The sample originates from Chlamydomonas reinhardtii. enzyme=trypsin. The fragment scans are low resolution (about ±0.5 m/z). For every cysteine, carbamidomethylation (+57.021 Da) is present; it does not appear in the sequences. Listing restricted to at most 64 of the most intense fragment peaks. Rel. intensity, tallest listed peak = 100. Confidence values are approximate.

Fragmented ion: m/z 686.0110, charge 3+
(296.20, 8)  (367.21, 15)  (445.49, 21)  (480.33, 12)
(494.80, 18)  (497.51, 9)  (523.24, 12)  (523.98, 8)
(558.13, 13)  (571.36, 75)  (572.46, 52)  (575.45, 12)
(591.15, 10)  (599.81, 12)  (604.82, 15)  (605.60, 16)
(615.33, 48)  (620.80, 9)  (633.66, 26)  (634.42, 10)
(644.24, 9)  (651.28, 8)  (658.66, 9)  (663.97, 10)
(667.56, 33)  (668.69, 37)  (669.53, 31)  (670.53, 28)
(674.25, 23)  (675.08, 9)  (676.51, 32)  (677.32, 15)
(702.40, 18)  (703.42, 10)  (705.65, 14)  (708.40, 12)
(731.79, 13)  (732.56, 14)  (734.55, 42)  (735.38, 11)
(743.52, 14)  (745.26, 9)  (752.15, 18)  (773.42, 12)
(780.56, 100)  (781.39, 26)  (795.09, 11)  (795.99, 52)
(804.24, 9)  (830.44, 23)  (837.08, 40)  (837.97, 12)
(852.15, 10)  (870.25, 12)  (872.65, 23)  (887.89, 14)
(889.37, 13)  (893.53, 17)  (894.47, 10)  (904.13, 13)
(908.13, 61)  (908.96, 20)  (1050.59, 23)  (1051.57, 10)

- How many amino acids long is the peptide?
  20 residues.

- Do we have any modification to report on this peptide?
  No modifications to list.

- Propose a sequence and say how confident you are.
  - QLAALGSEHVGYGAMPLEGR (very high)

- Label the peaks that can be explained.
  780.56 y15^2, 571.36 y5, 908.13 y18^2, 734.55 b15-H2O^2, 837.08 y16^2, 1050.59 y10, 872.65 y17^2, 830.44 y8, 702.40 y6, 752.15 y14^2, 367.21 b4-NH3, 575.45 y11^2, 773.42 y7, 708.40 y13^2, 480.33 b5-NH3, 703.42 y6 M+1, 1051.57 y10 M+1, 497.51 b5 or y9^2, 644.24 y12^2, 296.20 b3-NH3

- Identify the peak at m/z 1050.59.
  m/z 1050.59 is labelled y10, which refers to the last 10 residues (GYGAMPLEGR), charge 1+.